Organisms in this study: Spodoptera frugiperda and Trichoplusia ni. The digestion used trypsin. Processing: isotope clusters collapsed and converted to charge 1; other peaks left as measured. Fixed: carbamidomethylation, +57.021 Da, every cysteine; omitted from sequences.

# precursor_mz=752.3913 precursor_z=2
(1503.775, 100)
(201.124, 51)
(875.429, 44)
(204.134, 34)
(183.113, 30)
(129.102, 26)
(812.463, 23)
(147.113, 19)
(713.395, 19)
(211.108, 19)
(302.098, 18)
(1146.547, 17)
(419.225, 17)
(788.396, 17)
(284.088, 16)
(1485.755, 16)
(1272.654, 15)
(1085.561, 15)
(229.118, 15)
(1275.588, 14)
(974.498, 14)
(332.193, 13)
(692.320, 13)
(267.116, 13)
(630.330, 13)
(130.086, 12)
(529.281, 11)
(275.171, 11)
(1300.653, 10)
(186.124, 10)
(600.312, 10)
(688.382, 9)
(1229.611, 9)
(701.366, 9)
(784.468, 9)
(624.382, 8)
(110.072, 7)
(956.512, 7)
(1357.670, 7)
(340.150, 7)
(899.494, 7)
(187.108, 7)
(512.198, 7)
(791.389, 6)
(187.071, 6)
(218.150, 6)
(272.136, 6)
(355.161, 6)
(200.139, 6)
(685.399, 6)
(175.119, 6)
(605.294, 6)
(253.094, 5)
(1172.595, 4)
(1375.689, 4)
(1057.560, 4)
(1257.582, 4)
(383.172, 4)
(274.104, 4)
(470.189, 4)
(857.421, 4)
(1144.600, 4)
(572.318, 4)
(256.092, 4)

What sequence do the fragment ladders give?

The 2+ precursor at m/z 752.3913 corresponds to a neutral mass of 1502.768 Da.

The y ions, taken from the C-terminus, build up from water plus a proton (19.018):
y1 147.113: +128.095 = K
y2 204.134: +57.021 = G
y3 275.171: +71.037 = A
y4 332.193: +57.022 = G
y5 419.225: +87.032 = S
y ion 605.294: +186.069 = a gap consistent with W, or A + D, or E + G
y ion 692.320: +87.026 = S
y ion 791.389: +99.069 = V
Intact peptide (MH+) less the final y ion: 712.39 = an open gap

From a start of one proton (1.007), the b ions read from the N-terminal end:
b2 272.136: +271.129 = a gap consistent with D + R
b ion 600.312: +328.176 = an open gap
b ion 713.395: +113.083 = L/I
b ion 812.463: +99.068 = V
b ion 899.494: +87.031 = S
b ion 956.512: +57.018 = G
b ion 1085.561: +129.049 = E
b ion 1172.595: +87.034 = S
b ion 1229.611: +57.016 = G
b ion 1300.653: +71.042 = A
b ion 1357.670: +57.017 = G
Gap from the last b ion to MH+ - H2O: 128.09 = K

These steps get as far as {271.129}{328.176}LVSGESGAGK, leaving the gaps open. Mass does not tell L from I, so L stands for either.

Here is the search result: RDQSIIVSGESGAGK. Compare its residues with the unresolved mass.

RD accounts for the 271.129 gap (calc. 271.128).
QSI accounts for the 328.176 gap (calc. 328.175).
Calculated mass 1502.769 Da; observed 1502.768 Da.

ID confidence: 0.99
Fragment matches: 1503.775 -> precursor, 204.134 -> y2, 129.102 -> y1-H2O, 812.463 -> b7, 147.113 -> y1, 713.395 -> b6, 419.225 -> y5, 1272.654 -> a13, 1085.561 -> b10, 332.193 -> y4, 692.320 -> y8, 130.086 -> y1-NH3, 275.171 -> y3, 1300.653 -> b13, 186.124 -> y2-H2O, 600.312 -> b5, 1229.611 -> b12, 784.468 -> a7, 956.512 -> b9, 1357.670 -> b14, 899.494 -> b8, 187.108 -> y2-NH3, 791.389 -> y9, 272.136 -> b2, 685.399 -> a6, 605.294 -> y7, 1172.595 -> b11, 1057.560 -> a10, 274.104 -> int SGE, 1144.600 -> a11, 572.318 -> a5, 256.092 -> int SGE-H2O